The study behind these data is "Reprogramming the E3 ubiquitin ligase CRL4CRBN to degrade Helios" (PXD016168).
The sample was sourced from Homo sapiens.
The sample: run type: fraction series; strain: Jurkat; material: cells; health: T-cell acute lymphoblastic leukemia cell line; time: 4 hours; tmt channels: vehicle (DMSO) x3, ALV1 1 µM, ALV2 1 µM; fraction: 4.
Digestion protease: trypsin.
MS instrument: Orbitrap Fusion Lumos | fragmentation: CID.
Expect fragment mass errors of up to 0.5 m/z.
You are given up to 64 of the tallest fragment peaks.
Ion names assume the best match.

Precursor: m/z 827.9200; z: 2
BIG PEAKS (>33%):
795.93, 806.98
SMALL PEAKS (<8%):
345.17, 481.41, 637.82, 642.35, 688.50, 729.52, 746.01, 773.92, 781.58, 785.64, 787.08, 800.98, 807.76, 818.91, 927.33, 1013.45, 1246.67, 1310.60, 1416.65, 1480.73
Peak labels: 1310.60 -> y11; 345.17 -> b1; 1480.73 -> b11; 818.91 -> prec-H2O++; 1013.45 -> y8; 642.35 -> b4
Call: (tmt)-DPTVSQTFM(ox)LDR, probability 0.90
PTMs: a TMT 6/10/11-plex tag on the N-terminus and oxidation on M9 | Error: +1.2 ppm | Cleavages seen: 3 of 11 | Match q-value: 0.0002 | Species: Homo sapiens | Observed mass: 1653.825 Da